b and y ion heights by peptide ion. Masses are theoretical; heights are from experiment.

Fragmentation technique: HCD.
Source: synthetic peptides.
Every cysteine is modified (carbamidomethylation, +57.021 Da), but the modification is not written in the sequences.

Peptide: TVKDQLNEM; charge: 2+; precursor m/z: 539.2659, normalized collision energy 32
150.058 (10000) y1
201.123 (7471) b2
279.101 (1266) y2
393.144 (886) y3
400.219 (759) b7++
444.245 (2152) b4
464.740 (1266) b8++
506.228 (506) y4
572.304 (4810) b5
685.388 (4810) b6
799.431 (3291) b7
877.408 (8481) y7
928.473 (1646) b8
976.477 (380) y8

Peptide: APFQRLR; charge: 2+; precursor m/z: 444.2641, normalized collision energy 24
169.097 (2588) b2
175.119 (7529) y1
286.685 (471) y4++
288.203 (1177) y2
316.166 (588) b3
357.208 (235) b6++
360.219 (2235) y5++
408.746 (10000) y6++
572.363 (1177) y4
600.325 (2354) b5
713.409 (3765) b6
719.431 (1647) y5
816.484 (353) y6

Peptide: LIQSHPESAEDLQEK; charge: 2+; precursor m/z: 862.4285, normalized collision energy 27
147.113 (600) y1
227.175 (400) b2
276.155 (1100) y2
355.234 (800) b3
404.214 (500) y3
442.266 (500) b4
517.298 (1801) y4
573.270 (100) y10++
579.325 (3301) b5
604.283 (500) b11++
632.325 (600) y5
641.799 (1300) y11++
660.825 (100) b12++
685.315 (900) y12++
724.854 (200) b13++
749.344 (2500) y13++
761.368 (200) y6
789.376 (300) b14++
805.420 (400) b7
805.886 (700) y14++
832.405 (300) y7
892.452 (200) b8
919.437 (500) y8
963.489 (200) b9
1048.479 (200) y9
1092.532 (600) b10
1145.532 (10000) y10
1207.559 (1801) b11
1282.591 (900) y11
1320.643 (1000) b12
1369.623 (1000) y12
1448.702 (1000) b13
1497.682 (300) y13
1577.744 (600) b14

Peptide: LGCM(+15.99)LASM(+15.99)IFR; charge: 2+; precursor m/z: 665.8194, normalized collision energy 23
175.119 (2084) y1
322.187 (3333) y2
331.143 (2500) b3
435.271 (1250) y3
478.179 (2500) b4
580.767 (10000) y9++
582.307 (1250) y4
591.263 (3333) b5
609.277 (4167) y10++
662.300 (3333) b6
669.339 (7085) y5
740.376 (8335) y6
853.460 (4167) y7
896.367 (417) b8
1000.495 (3333) y8
1009.452 (1666) b9
1156.520 (1250) b10
1217.548 (833) y10

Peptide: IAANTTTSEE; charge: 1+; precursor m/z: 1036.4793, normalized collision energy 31
185.128 (7031) b2
256.166 (5000) b3
277.103 (3438) y2
364.135 (4844) y3
465.183 (5781) y4
471.256 (10000) b5
566.230 (2500) y5
572.304 (3594) b6
667.278 (4688) y6
673.352 (2500) b7
781.321 (2344) y7
852.358 (2812) y8

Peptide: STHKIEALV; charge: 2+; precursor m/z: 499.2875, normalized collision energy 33
118.086 (4900) y1
189.087 (1500) b2
231.170 (3601) y2
284.166 (600) b5++
302.207 (300) y3
326.146 (1400) b3
348.687 (900) b6++
384.206 (4099) b7++
405.248 (1801) y7++
431.250 (1100) y4
440.748 (1700) b8++
454.241 (3301) b4
455.771 (300) y8++
567.325 (3000) b5
672.429 (700) y6
696.367 (3501) b6
767.405 (10000) b7
809.488 (1400) y7
880.489 (2600) b8

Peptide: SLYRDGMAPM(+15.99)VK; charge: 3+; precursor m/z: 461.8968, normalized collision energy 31
147.113 (1600) y1
201.123 (1300) b2
245.638 (900) y4++
246.181 (1000) y2
393.217 (400) y3
490.269 (3799) y4
510.752 (600) y9++
520.288 (200) b4
561.307 (2300) y5
592.284 (10000) y10++
635.315 (200) b5
648.826 (900) y11++
692.336 (1600) b6
749.368 (200) y7
823.377 (1600) b7
864.395 (200) y8
894.414 (300) b8

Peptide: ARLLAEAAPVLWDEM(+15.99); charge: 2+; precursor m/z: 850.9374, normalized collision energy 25
166.053 (5000) y1
295.096 (2000) y2
341.230 (100) b3
398.737 (200) b8++
410.123 (3899) y3
447.264 (400) b9++
454.314 (500) b4
496.798 (600) b10++
525.351 (700) b5
553.340 (600) b11++
596.202 (5000) y4
646.380 (600) b12++
654.393 (1300) b6
703.893 (500) b13++
709.286 (3201) y5
725.430 (1600) b7
768.414 (800) b14++
796.468 (10000) b8
808.355 (200) y6
893.520 (300) b9
905.407 (5898) y7
976.444 (1200) y8
992.589 (5801) b10
1047.482 (300) y9
1105.673 (8398) b11
1176.524 (200) y10
1291.752 (4600) b12
1406.779 (2000) b13
1535.822 (1300) b14

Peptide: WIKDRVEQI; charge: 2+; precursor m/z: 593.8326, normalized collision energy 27
132.102 (484) y1
260.160 (645) y2
300.171 (1451) b2
444.251 (1936) y7++
464.256 (484) b7++
500.793 (968) y8++
528.285 (2742) b8++
644.373 (645) y5
759.400 (2097) y6
798.462 (323) b6
887.495 (10000) y7
927.505 (1451) b7
1000.579 (1936) y8
1055.563 (484) b8

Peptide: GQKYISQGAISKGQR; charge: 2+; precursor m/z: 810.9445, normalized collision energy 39
175.119 (1899) y1
186.087 (3301) b2
303.178 (200) y2
314.182 (1400) b3
360.199 (1500) y3
477.246 (5698) b4
488.294 (1100) y4
516.283 (400) y10++
575.326 (1899) y5
590.330 (700) b5
654.357 (200) y12++
677.362 (200) b6
688.410 (1100) y6
718.404 (300) y13++
759.447 (900) y7
816.469 (3999) y8
944.527 (2000) y9
1031.559 (10000) y10
1144.643 (5498) y11
1307.707 (3999) y12
1435.802 (600) y13

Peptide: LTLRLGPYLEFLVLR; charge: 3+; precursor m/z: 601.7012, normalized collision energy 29
175.119 (2300) y1
215.139 (2500) b2
250.681 (300) y4++
288.203 (3501) y2
324.216 (900) y5++
327.719 (400) b6++
328.223 (200) b3
376.245 (1400) b7++
387.271 (7700) y3
445.279 (200) y7++
457.777 (2300) b8++
484.324 (1000) b4
500.355 (7402) y4
514.319 (1600) b9++
575.337 (300) y9++
578.840 (1600) b10++
597.408 (500) b5
647.424 (10000) y5
652.374 (300) b11++
654.430 (2000) b6
738.440 (400) y12++
758.450 (700) b13++
776.466 (6802) y6
794.982 (3201) y13++
845.506 (2100) y14++
889.551 (1500) y7
914.546 (5698) b8
1027.630 (1600) b9
1052.614 (300) y8
1156.672 (1801) b10
1303.741 (300) b11

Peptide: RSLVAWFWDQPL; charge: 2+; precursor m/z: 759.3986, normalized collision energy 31
132.102 (400) y1
229.155 (10000) y2
357.213 (400) y3
430.742 (100) b7++
456.293 (800) b4
523.782 (100) b8++
527.330 (1000) b5
693.851 (200) b11++
713.409 (2100) b6
860.478 (2500) b7
1046.557 (1000) b8
1161.584 (3501) b9
1289.643 (4099) b10